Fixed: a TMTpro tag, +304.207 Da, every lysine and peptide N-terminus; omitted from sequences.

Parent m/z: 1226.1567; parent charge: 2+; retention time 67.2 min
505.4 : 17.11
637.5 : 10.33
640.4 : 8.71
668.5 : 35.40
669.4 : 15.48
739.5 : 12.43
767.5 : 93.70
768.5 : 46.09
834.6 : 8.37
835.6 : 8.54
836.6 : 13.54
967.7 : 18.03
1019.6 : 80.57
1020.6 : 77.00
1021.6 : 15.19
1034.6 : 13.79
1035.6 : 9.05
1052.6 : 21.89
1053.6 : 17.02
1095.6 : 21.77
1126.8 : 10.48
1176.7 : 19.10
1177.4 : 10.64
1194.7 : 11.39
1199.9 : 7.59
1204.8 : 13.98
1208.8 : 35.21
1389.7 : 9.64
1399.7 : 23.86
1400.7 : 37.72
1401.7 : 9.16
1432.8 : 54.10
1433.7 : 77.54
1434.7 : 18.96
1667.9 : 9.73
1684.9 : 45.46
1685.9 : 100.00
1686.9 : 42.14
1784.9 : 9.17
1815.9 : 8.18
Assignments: 637.5 = y6, 1019.6 = y10, 1399.7 = y14, 1684.9 = y17 +PST, 505.4 = b2 +AE, 668.5 = b3 +Y, 767.5 = b4 +V, 1052.6 = b7 +PST, 1432.8 = b11, 1034.6 = b7-H2O, 640.4 = a3, 739.5 = a4, 836.6 = a5, 1208.8 = a9, 669.4 = b3 M+1, 768.5 = b4 M+1, 1035.6 = b7-H2O M+1, 1053.6 = b7 M+1
Matches:
- AEYVPSTPSPVPPSTPLLSAH - fairly high
Modifications: only the fixed ones
Theoretical neutral mass: 2450.3018 Da
Intensity explained: 50%
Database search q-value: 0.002
From protein: Angiomotin (AMOT, Q4VCS5)
Organism: Homo sapiens
Observed mass: 2450.299 Da

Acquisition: The sample is from Homo sapiens. HEK293T cells were subjected to Torin1 treatment or withdrawal of single amino acids, and newly synthesized proteins were labelled with azidohomoalanine, enriched on streptavidin and quantified by TMTpro 16plex. The sample: strain: HEK293T; material: cultured cells; extract: AHA-labelled newly synthesized proteins, streptavidin enrichment. Digested with trypsin. How were the spectra acquired? On Orbitrap Fusion Lumos, using CID. MS2 resolution: low (0.5 m/z tolerance).